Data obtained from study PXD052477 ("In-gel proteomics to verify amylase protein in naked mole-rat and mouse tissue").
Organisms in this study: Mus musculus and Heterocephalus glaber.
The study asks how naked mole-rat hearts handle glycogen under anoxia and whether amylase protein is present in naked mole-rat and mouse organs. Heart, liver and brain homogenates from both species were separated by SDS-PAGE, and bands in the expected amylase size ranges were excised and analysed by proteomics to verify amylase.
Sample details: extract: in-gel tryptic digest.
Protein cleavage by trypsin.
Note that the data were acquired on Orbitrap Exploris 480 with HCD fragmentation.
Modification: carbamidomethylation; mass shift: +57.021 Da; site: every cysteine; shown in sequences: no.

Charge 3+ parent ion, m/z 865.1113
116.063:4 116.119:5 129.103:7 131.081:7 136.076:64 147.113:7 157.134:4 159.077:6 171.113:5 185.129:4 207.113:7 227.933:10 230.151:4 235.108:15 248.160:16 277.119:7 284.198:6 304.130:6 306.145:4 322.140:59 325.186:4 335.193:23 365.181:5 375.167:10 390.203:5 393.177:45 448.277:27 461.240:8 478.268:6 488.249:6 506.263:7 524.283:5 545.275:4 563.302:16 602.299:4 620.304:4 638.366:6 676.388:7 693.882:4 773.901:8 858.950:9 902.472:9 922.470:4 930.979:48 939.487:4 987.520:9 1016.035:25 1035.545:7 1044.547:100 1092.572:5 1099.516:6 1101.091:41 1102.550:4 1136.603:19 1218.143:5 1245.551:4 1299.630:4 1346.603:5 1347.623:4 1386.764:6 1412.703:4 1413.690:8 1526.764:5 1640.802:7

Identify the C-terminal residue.
Lysine, K.

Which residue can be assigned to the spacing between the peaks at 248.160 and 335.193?
The distance between the peaks is 87.033, which fits the residue mass of serine (S), 87.032.

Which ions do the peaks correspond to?
147.11 (y1) | 248.16 (y2) | 335.19 (y3) | 448.28 (y4) | 563.30 (y5) | 676.39 (y6) | 1386.76 (y12) | 693.88 (y12++) | 773.90 (y13++) | 858.95 (y15++) | 902.47 (y16++) | 930.98 (y17++) | 987.52 (y18++) | 1044.55 (y20++) | 1101.09 (y21++) | 1136.60 (y22++) | 1218.14 (y23++) | 159.08 (b2) | 322.14 (b3) | 393.18 (b4) | 506.26 (b5) | 620.30 (b7) | 1016.04 (b20++) | 129.10 (y1-H2O) | 230.15 (y2-H2O) | 922.47 (y17-NH3++) | 1035.55 (y20-H2O++) | 1092.57 (y21-NH3++) | 304.13 (b3-H2O) | 375.17 (b4-H2O) | 488.25 (b5-H2O) | 545.28 (b6-H2O) | 602.30 (b7-H2O) | 131.08 (a2) | 365.18 (a4) | 478.27 (a5) | 157.13 (internal-AL-CO) | 171.11 (internal-LG) | 185.13 (internal-AL) | 207.11 (internal-AY-CO) | 235.11 (internal-AY) | 306.15 (internal-AYA) | 136.08 (imm. Y)

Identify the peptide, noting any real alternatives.
SAYALGGLGSGICPNRETLLDLSTK (probable)

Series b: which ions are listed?
b2, b3, b4, b5, b7 and b20.